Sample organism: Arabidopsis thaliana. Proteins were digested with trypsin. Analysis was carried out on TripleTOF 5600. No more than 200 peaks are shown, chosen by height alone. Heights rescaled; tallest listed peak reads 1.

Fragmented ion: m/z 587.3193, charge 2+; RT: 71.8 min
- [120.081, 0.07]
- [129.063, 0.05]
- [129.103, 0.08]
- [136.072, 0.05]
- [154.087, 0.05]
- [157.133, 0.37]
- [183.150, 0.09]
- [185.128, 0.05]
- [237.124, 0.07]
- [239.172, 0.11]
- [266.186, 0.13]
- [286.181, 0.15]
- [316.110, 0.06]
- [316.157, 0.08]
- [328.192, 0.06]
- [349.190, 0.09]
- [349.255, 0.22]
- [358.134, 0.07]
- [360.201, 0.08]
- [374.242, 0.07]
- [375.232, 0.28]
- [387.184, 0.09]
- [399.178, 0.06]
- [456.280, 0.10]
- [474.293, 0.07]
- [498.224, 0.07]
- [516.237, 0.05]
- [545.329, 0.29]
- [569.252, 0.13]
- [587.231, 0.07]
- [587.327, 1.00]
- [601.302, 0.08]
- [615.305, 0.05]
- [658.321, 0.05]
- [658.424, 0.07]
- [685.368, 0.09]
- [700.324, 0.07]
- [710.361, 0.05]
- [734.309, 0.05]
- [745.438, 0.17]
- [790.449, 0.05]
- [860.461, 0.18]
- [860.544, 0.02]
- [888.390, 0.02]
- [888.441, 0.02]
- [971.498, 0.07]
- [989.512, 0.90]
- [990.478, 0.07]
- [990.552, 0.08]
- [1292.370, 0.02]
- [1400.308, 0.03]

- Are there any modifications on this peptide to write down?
  No, none.

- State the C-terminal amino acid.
  K, that is, lysine.

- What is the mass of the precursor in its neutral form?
  From (m/z − 1.00728) × 2 we get 1172.624 Da.

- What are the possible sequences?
  ALEDSIAVLDK - confident, 99%

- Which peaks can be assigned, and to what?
  989.512	y9+
157.133	a2+
545.329	y5+
860.461	y8+
745.438	y7+
286.181	a3+
456.280	y4-H2O+
387.184	internal-DSIA
129.103	y1-H2O+
474.293	y4+
498.224	b5-H2O+
658.424	y6+
971.498	y9-H2O+
516.237	b5+
185.128	b2+